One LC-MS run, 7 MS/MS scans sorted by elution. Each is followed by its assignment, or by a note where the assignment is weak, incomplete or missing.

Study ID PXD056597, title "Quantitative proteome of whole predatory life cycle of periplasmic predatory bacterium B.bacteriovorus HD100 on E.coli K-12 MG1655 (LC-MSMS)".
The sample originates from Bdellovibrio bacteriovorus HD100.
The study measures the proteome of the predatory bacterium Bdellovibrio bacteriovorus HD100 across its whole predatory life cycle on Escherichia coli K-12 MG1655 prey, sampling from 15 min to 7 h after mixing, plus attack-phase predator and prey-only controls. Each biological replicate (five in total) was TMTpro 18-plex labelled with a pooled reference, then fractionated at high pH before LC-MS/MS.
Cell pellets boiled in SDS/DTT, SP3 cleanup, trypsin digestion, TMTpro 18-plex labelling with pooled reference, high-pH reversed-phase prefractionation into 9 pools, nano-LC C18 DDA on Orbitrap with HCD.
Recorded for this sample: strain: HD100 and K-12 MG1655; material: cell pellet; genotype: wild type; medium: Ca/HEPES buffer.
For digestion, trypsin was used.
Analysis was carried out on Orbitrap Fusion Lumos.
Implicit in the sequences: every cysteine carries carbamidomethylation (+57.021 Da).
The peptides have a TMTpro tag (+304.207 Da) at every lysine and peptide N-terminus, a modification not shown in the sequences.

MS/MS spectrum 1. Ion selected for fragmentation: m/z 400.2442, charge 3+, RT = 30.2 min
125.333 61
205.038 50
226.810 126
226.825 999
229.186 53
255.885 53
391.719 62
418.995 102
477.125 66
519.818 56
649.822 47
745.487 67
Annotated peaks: nothing assigned
Peptide: not identified
Observed mass: 1197.711 Da

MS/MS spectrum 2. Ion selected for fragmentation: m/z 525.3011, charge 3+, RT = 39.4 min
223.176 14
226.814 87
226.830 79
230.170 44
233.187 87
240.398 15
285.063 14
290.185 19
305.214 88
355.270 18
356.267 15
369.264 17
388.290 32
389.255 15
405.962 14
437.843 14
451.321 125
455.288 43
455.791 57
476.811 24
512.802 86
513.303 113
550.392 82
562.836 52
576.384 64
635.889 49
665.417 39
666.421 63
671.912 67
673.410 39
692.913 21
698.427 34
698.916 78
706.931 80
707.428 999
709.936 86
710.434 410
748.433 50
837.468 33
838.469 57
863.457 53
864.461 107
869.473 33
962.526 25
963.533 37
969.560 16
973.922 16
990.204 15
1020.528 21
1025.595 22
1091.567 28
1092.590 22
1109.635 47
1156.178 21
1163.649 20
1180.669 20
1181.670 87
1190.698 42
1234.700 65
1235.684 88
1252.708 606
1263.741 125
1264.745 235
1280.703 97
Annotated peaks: nothing assigned
Peptide: unassigned
Observed mass: 1572.881 Da

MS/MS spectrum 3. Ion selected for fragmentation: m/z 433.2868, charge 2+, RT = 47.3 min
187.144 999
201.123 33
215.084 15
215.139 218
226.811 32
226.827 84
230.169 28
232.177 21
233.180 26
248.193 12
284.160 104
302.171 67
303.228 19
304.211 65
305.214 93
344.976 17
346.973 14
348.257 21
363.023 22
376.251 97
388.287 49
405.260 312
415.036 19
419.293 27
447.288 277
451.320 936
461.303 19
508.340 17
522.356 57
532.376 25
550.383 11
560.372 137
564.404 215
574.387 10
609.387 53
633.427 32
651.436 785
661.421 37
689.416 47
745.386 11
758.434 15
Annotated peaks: nothing assigned
Peptide: unassigned
Observed mass: 864.559 Da

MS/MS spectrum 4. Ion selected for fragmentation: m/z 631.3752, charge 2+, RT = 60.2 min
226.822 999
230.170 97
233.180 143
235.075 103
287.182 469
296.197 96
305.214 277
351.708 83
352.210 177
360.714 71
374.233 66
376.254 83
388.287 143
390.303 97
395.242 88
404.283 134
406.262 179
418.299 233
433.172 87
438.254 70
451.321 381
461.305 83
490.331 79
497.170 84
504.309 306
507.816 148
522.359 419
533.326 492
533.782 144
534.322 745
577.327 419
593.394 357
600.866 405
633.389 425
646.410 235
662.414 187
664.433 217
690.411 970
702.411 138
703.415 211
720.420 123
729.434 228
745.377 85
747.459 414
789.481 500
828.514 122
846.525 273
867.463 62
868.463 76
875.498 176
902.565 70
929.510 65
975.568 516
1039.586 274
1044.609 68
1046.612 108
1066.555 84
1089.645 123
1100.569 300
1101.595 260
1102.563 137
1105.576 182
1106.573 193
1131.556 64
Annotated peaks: nothing assigned
Peptide: no peptide assigned
Observed mass: 1260.736 Da

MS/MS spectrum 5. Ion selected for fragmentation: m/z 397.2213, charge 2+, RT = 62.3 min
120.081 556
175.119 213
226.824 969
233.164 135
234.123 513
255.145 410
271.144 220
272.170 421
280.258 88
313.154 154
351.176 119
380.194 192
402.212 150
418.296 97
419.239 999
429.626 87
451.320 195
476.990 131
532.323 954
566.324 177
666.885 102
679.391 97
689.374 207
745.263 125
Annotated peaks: nothing assigned
Peptide: unassigned
Observed mass: 792.428 Da

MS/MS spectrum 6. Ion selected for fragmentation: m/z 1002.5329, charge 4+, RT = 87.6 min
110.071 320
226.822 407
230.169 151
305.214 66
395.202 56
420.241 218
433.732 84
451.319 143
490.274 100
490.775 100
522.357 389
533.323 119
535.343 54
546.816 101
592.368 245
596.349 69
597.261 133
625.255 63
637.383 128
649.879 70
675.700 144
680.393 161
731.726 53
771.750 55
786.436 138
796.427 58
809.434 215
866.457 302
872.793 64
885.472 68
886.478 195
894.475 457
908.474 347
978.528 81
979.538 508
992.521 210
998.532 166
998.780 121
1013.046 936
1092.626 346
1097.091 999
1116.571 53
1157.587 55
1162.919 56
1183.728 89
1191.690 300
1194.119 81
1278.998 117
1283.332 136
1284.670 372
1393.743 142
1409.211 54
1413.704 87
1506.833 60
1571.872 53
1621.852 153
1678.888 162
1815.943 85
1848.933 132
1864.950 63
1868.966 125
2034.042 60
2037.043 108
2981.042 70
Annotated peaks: nothing assigned
Peptide: unknown
Observed mass: 4006.102 Da

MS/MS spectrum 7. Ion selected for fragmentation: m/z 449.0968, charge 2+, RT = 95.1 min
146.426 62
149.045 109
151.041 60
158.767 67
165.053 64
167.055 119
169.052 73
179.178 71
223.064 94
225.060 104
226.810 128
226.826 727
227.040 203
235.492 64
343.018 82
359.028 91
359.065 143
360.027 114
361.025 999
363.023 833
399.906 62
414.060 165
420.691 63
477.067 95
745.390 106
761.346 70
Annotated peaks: nothing assigned
Peptide: unknown
Observed mass: 896.179 Da